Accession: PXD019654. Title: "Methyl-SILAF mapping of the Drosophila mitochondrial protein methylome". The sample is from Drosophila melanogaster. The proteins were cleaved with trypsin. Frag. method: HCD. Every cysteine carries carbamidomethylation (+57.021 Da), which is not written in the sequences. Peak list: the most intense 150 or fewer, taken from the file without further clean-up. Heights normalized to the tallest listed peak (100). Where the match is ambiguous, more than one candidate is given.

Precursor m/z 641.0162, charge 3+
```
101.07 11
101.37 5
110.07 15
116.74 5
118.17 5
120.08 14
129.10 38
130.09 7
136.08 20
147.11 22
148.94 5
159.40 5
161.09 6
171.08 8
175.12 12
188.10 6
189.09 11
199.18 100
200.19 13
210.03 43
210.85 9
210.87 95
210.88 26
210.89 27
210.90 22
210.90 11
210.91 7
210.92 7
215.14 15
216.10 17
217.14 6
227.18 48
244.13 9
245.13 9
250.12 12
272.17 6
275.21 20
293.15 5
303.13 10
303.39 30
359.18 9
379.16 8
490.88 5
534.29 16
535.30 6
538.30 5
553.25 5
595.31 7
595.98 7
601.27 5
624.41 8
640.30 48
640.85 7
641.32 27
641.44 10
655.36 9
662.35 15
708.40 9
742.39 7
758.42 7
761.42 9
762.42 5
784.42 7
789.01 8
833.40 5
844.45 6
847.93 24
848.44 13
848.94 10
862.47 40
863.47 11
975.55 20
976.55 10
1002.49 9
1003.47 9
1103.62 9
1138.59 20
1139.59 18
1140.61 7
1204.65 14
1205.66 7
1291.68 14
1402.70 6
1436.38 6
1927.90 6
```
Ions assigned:
147.11	y1
275.21	y2
534.29	y5
662.35	y6
761.42	y7
862.47	y8
975.55	y9
1103.62	y10
1204.65	y11
1291.68	y12
847.93	y16++
227.18	b2
129.10	y1-H2O
130.09	y1-NH3
844.45	y8-H2O
199.18	a2
303.13	int(SSQ)
101.07	imm. Q
200.19	a2 13C
535.30	y5 13C
762.42	y7 13C
848.44	y16++ 13C
848.94	y16++ 13C2
863.47	y8 13C
976.55	y9 13C
1205.66	y11 13C
Peptide call: IITSSQSTQITVQGSDKK
Estimated probability: 99%
Modified residues: none
Molecular formula: C80H141N23O31
Mass error: +5.4 ppm
Share of listed intensity explained: 40%
Bonds covered: 11 of 17
Source protein: 2-amino-3-ketobutyrate coenzyme A ligase, mitochondrial (Gcat, Q9VTN9)
Species: Drosophila melanogaster
Observed mass: 1920.027 Da
Residues whose order the peaks leave open: T3-Q6, G14-D16